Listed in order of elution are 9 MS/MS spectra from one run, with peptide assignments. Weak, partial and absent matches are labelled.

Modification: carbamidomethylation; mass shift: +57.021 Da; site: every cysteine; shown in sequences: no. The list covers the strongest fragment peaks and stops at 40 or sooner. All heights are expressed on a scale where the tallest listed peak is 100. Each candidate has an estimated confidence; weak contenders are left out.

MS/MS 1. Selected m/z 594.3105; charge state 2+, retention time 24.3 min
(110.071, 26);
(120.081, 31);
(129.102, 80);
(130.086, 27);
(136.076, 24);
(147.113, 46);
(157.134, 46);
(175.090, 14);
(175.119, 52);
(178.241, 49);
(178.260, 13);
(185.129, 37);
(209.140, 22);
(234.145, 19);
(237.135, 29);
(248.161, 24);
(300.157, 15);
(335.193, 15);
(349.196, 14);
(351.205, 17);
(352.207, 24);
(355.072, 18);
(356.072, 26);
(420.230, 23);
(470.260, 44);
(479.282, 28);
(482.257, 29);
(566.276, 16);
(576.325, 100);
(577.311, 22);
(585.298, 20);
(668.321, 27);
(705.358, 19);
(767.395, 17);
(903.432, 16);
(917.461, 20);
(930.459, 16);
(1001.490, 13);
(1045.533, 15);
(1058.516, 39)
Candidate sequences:
- KGAYVADFSTK via the M+1 peak, 99%
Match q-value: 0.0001
Ion assignments: 129.102 y1-H2O, 147.113 y1, 1058.516 y10, 120.081 immonium F, 482.257 y4, 130.086 y1-NH3, 668.321 y6, 136.076 immonium Y, 248.161 y2, 585.298 precursor-NH3^2+, 705.358 b7, 767.395 y7, 930.459 y8, 335.193 y3, 1001.490 y9

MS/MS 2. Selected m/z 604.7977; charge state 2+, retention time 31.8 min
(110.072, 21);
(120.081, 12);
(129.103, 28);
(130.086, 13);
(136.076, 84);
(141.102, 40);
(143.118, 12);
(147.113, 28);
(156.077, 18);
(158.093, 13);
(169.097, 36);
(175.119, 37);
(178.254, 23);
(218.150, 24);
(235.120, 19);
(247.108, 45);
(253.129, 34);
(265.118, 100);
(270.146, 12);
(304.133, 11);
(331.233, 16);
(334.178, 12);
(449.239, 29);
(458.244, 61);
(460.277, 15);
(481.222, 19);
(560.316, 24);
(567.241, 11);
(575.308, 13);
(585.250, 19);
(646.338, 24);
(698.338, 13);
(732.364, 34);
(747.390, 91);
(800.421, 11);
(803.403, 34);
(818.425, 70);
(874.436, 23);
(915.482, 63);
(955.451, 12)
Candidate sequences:
- EYPATADEIAK via the M+1 peak, 99%
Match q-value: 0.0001
Ion assignments: 265.118 a2, 747.390 y7, 136.076 immonium Y, 818.425 y8, 915.482 y9, 458.244 y9^2+, 141.102 int(PA-CO), 169.097 int(PA), 449.239 y9-H2O^2+, 147.113 y1, 129.103 y1-H2O, 646.338 y6, 218.150 y2, 585.250 int(PATADE), 331.233 y3, 460.277 y4, 130.086 y1-NH3, 575.308 y5, 270.146 int(PAT), 800.421 y8-H2O

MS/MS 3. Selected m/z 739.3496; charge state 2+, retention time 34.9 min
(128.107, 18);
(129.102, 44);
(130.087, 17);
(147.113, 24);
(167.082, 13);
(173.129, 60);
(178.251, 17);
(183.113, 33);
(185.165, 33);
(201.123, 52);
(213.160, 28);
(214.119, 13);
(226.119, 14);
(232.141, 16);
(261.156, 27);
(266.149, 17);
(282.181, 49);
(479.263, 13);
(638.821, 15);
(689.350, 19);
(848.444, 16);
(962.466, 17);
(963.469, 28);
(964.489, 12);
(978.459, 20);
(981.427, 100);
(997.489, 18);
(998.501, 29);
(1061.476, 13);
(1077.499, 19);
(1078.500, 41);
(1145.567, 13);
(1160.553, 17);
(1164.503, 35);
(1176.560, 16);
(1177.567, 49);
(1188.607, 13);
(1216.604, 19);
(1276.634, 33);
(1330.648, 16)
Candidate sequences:
- VNPSVPAYTDSN(+0.98)GR, 35%
Ion assignments: 981.427 y9, 232.141 y2, 214.119 b2, 479.263 b5-H2O

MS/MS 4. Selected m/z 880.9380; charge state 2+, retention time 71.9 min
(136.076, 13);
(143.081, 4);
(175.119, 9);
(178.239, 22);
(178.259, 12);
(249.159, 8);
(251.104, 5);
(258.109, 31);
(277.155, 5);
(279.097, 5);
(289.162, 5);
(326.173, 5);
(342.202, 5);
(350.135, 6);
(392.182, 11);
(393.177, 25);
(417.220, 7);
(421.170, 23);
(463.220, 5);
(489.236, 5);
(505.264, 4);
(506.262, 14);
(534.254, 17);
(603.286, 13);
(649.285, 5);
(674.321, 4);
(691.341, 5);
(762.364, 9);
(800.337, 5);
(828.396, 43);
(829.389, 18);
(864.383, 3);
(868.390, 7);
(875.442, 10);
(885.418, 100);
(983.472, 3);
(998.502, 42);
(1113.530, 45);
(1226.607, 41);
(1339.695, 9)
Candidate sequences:
- AADYIIDIGPGAGEQGGR via the M+1 peak, 99%
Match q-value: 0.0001
Ion assignments: 885.418 y10, 1113.530 y12, 828.396 y9, 998.502 y11, 1226.607 y13, 258.109 b3, 393.177 a4, 421.170 b4, 534.254 b5, 506.262 a5, 136.076 immonium Y, 603.286 y6, 392.182 int(DYI), 875.442 b8, 1339.695 y14, 762.364 b7, 175.119 y1, 249.159 int(YI-CO), 868.390 y10-NH3, 417.220 y4, 350.135 int(ADY), 251.104 int(DY-CO), 277.155 int(YI), 279.097 int(DY), 463.220 int(ADYI), 342.202 int(IID), 289.162 y3, 505.264 int(DYII), 143.081 b2, 674.321 y7

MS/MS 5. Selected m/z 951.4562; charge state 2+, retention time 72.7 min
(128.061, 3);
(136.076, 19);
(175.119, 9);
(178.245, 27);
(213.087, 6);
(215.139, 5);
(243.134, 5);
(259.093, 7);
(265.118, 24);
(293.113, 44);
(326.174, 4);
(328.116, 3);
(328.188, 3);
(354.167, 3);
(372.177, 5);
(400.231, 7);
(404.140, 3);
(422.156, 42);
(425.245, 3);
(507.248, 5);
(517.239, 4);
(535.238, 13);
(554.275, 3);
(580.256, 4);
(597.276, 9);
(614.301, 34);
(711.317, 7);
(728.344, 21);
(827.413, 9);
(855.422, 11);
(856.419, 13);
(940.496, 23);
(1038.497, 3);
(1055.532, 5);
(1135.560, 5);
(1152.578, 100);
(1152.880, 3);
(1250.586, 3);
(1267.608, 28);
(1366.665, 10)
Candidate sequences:
- YEELVDPDLVNPGGNNR via the M+1 peak, 99%
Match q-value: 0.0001
Ion assignments: 1152.578 y11, 293.113 b2, 422.156 b3, 614.301 y6, 1267.608 y12, 265.118 a2, 940.496 y9, 728.344 y7, 136.076 immonium Y, 535.238 b4, 1366.665 y13, 827.413 y8, 597.276 y6-NH3, 175.119 y1, 259.093 int(EE), 711.317 y7-NH3, 213.087 int(DP), 1135.560 y11-NH3, 372.177 int(EEL), 507.248 a4, 215.139 int(EL-CO), 1055.532 y10, 243.134 int(EL), 326.174 int(PDL), 1038.497 y10-NH3, 328.188 int(LVD), 1250.586 y12-NH3, 328.116 int(DPD), 354.167 int(EEL-H2O)

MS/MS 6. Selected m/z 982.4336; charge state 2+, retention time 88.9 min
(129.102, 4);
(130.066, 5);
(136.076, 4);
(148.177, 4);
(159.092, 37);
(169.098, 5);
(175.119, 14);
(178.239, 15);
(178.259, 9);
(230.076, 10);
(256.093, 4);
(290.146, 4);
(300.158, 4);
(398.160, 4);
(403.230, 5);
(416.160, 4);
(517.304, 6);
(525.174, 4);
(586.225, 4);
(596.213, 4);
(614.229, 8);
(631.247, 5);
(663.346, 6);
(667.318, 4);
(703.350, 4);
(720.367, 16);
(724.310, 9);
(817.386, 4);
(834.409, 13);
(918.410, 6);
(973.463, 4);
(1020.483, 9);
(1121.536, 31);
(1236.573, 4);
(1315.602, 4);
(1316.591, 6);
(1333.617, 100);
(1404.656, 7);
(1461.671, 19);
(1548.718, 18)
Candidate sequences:
- NN(+0.98)WSGAPDTWNGPYLDR, 70%
- N(+0.98)NWSGAPDTWNGPYLDR, 25%
Ion assignments for the first candidate: 1333.617 y11, 159.092 immonium W, 1121.536 y9, 1461.671 y13, 1548.718 y14, 720.367 y6, 175.119 y1, 834.409 y7, 230.076 b2, 1020.483 y8, 1404.656 y12, 1316.591 y11-NH3, 663.346 y5, 403.230 y3, 169.098 int(AP), 631.247 b6, 1236.573 y10, 1315.602 y11-H2O, 416.160 b3, 290.146 y2, 136.076 immonium Y, 817.386 y7-NH3, 667.318 y11^2+

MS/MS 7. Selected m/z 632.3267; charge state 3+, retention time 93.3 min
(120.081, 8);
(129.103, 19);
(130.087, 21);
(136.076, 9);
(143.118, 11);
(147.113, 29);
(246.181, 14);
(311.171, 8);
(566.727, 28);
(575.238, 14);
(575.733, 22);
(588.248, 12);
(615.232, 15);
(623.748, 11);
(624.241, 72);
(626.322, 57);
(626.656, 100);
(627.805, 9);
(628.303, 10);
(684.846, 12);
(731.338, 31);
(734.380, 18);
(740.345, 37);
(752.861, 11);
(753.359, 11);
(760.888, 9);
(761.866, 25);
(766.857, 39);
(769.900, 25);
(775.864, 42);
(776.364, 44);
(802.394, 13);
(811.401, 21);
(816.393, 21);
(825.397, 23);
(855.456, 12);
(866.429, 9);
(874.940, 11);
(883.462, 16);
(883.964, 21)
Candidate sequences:
- EGGLAVLYGNLAPEGAVVK with a potassium ion in place of a proton (+37.956 Da) (unlocalised), 40%
Ion assignments: 626.656 precursor-NH3^3+, 626.322 precursor-H2O^3+, 147.113 y1, 769.900 y15^2+, 883.964 y18^2+ isotope, 130.087 y1-NH3, 129.103 y1-H2O, 734.380 y14^2+, 883.462 y18^2+, 246.181 y2, 684.846 y13^2+, 874.940 y18-NH3^2+, 628.303 y12^2+, 136.076 immonium Y, 760.888 y15-H2O^2+

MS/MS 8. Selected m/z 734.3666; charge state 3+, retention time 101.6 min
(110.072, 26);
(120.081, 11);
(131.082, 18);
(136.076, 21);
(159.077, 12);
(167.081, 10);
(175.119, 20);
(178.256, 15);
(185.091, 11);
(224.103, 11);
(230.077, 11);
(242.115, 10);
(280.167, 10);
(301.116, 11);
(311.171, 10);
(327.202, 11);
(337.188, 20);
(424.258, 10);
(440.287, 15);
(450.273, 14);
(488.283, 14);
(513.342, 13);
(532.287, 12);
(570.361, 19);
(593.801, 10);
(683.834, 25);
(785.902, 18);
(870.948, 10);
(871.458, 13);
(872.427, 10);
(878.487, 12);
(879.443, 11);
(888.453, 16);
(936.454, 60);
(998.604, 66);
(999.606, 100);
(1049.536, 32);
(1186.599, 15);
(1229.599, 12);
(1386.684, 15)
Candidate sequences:
- SANDAAVAIAEHIGGSVENFAR via the M+2 peak, 90%
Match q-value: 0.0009
Ion assignments: 936.454 y9, 1049.536 y10, 110.072 immonium H, 175.119 y1, 131.082 a2, 785.902 y15^2+, 1386.684 y13, 1186.599 y11, 159.077 b2, 120.081 immonium F, 301.116 int(AND), 879.443 y8, 870.948 y17^2+, 593.801 y11^2+

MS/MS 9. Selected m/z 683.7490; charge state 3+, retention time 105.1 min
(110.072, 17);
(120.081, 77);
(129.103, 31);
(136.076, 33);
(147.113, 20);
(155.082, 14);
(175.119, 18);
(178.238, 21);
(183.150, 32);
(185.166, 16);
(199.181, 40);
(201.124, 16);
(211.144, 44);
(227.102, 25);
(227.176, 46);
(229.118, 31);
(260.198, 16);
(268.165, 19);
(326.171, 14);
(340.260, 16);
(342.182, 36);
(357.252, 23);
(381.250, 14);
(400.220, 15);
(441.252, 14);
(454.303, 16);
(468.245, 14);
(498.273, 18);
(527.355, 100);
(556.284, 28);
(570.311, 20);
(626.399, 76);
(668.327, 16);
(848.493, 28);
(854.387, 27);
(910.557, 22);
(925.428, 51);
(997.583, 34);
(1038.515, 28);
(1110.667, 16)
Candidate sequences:
- ILLIGAGQTALSGNLPLLQR via the M+1 peak, 90%
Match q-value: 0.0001
Ion assignments: 626.399 y5, 227.176 b2, 199.181 a2, 997.583 y9, 910.557 y8, 175.119 y1, 1110.667 y10, 340.260 b3

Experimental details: Origin (species): Moorella thermoacetica ATCC 39073. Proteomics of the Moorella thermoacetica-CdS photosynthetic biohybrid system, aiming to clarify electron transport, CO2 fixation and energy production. Conditions of this sample: strain: ATCC 39073. Digestion was done with trypsin. MS/MS on Orbitrap Fusion Lumos, fragmentation by HCD.